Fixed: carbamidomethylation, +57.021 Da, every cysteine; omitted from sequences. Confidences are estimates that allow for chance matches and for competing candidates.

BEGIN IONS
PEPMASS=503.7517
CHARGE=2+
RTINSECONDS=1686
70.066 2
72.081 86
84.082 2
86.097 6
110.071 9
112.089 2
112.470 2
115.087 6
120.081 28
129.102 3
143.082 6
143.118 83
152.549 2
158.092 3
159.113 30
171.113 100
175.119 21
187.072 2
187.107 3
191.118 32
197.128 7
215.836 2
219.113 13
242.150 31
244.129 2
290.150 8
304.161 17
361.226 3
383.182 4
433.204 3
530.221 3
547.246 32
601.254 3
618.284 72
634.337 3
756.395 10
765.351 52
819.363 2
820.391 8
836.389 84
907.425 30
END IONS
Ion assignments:
ion	m/z
immonium V	72.081
int AA-28	115.087
immonium F	120.081
int AA	143.082
a(2)	143.118
y(1)-17	158.092
b(2)	171.113
y(1)	175.119
int AF-28	191.118
int AF	219.113
b(3)	242.150
int AAF	290.150
y(2)	304.161
y(6)^2	383.182
y(3)	433.204
y(4)-17	530.221
y(4)	547.246
y(5)-17	601.254
y(5)	618.284
y(6)	765.351
y(7)-17	819.363
y(7)	836.389
y(8)	907.425
Potential peptides:
  VAAFANEER | firm
Calculated monoisotopic mass: 1005.4880 Da; Matched intensity: 88%; Bond coverage: 8 of 8; Protein match: Glutamine-hydrolyzing GMP synthase (guaA, A0ACD4B9A3); Residues: 160-168; Measured neutral mass: 1005.489 Da

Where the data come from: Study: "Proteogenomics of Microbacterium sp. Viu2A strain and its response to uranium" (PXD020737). The sample was taken from Microbacterium sp. Proteins were digested with trypsin. Instrument used: Q Exactive HF.